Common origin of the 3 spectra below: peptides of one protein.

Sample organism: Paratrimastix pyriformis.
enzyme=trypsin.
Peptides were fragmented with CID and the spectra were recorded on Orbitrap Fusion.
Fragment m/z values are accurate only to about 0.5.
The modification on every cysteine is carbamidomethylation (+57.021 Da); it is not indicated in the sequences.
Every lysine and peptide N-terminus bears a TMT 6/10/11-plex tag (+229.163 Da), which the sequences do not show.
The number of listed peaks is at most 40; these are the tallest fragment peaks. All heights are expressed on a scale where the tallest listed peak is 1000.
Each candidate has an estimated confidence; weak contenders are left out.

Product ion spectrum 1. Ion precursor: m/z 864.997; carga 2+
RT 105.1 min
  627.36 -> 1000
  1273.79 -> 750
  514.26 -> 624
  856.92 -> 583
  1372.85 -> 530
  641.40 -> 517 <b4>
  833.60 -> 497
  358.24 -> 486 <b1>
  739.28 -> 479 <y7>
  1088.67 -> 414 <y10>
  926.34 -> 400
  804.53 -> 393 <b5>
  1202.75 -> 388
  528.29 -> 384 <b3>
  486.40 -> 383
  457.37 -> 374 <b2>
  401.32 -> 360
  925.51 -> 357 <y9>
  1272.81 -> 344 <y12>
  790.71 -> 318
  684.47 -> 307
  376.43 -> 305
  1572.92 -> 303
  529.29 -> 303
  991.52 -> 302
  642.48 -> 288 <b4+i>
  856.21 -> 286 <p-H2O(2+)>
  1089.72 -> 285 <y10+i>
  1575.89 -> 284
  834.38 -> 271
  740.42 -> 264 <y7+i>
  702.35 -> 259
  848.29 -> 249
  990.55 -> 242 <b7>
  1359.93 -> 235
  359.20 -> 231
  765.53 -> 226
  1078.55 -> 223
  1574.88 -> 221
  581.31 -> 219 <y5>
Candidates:
- QVALYGESAPLPVR (secure, 99%)

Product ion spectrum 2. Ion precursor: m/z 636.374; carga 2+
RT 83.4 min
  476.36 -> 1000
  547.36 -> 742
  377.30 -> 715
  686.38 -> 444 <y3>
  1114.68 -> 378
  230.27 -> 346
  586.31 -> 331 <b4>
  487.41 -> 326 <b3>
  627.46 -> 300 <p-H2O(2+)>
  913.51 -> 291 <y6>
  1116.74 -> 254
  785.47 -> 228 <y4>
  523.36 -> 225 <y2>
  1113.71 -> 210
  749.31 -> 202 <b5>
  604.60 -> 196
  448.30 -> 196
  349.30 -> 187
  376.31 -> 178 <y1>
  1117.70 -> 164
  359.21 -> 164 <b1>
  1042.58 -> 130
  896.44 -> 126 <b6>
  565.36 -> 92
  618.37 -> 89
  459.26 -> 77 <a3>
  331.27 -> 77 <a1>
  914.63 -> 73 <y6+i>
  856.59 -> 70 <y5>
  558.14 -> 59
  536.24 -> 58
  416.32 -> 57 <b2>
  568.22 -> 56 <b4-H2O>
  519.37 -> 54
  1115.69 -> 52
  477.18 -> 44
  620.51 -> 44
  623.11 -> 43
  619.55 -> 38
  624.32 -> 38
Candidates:
- EGAVYFK (secure, 99%)

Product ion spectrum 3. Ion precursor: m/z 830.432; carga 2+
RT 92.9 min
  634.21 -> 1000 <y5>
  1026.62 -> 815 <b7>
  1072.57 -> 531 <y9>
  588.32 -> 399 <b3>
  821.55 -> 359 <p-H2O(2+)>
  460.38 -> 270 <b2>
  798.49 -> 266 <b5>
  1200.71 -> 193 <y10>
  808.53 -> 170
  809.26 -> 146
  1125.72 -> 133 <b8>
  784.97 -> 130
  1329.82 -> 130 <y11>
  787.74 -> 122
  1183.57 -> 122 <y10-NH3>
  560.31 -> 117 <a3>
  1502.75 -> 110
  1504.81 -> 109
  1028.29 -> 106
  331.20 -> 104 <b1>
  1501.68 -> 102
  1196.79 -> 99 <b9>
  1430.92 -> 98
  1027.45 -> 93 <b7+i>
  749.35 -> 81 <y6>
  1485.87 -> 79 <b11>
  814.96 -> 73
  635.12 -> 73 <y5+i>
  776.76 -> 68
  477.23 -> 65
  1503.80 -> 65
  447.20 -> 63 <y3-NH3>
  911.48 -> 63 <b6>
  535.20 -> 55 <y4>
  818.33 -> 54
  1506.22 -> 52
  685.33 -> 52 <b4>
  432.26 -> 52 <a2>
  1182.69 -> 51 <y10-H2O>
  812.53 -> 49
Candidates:
- TEQPLLDVACER (secure, 99%)

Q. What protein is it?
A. Vacuolar protein sorting-associated protein 13C (PAPYR_3398, A0ABQ8UUH1).